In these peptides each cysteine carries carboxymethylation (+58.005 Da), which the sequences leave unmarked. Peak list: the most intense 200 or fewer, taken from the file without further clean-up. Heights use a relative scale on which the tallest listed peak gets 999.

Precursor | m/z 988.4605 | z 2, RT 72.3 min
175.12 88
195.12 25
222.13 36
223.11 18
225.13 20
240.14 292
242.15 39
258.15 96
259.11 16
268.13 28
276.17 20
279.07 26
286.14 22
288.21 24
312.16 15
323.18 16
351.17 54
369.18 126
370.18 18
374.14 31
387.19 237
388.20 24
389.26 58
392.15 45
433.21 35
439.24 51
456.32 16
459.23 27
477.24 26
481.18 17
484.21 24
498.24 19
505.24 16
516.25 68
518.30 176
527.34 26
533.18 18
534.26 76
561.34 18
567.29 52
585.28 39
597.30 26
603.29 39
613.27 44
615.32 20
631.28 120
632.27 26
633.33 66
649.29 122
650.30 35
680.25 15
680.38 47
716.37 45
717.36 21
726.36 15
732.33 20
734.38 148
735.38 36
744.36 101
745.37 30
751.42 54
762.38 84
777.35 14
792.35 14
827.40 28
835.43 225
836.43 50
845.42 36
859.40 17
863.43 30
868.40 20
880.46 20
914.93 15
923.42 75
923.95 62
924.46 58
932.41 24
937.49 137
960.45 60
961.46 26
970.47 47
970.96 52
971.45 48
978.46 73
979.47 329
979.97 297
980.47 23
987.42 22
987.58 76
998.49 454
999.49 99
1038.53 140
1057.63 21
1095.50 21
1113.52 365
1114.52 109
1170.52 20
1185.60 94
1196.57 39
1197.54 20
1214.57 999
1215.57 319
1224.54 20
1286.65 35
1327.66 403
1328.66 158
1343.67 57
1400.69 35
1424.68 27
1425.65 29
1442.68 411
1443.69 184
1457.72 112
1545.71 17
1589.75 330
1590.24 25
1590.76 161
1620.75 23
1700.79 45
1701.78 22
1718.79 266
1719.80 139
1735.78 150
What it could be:
1) EKEFDITDYTTDETLR (99%)
Molecular formula: C85H130N20O34
Mass error: +0.3 ppm
Matched intensity: 77%
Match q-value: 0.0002
Neutral mass: 1974.906 Da
Order not fixed by the main ion series: none
Annotated peaks: 175.12 (y1); 240.14 (b2-H2O); 258.15 (b2); 288.21 (y2); 369.18 (b3-H2O); 374.14 (int EFD-H2O); 387.19 (b3); 388.20 (b3 13C); 389.26 (y3); 392.15 (int EFD); 477.24 (int FDIT); 516.25 (b4-H2O); 518.30 (y4); 534.26 (b4); 613.27 (b10-NH3²⁺); 615.32 (y5-H2O); 631.28 (b5-H2O); 633.33 (y5); 649.29 (b5); 650.30 (b5 13C); 716.37 (y6-H2O); 734.38 (y6); 735.38 (y6 13C); 744.36 (b6-H2O); 745.37 (b6-H2O 13C); 762.38 (b6); 835.43 (y7); 836.43 (y7 13C); 845.42 (b7-H2O); 863.43 (b7); 923.95 (y15²⁺); 924.46 (y15²⁺ 13C); 960.45 (b8-H2O); 978.46 (b8); 979.47 (prec-H2O²⁺); 979.97 (prec-H2O²⁺ 13C); 980.47 (prec-H2O²⁺ 13C2); 998.49 (y8); 999.49 (y8 13C); 1113.52 (y9); 1114.52 (y9 13C); 1196.57 (y10-H2O); 1197.54 (y10-NH3); 1214.57 (y10); 1215.57 (y10 13C); 1327.66 (y11); 1328.66 (y11 13C); 1424.68 (y12-H2O); 1425.65 (y12-NH3); 1442.68 (y12); 1443.69 (y12 13C); 1589.75 (y13); 1590.76 (y13 13C); 1700.79 (y14-H2O); 1701.78 (y14-H2O 13C); 1718.79 (y14); 1719.80 (y14 13C)

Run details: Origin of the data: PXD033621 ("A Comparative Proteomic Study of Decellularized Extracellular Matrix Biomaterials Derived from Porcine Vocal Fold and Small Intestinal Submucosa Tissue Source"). Taxonomy: Sus scrofa. Sample details: material: small intestinal submucosa; treatment: decellularized (commercial). The enzyme used for digestion was trypsin. MS used: Orbitrap Fusion.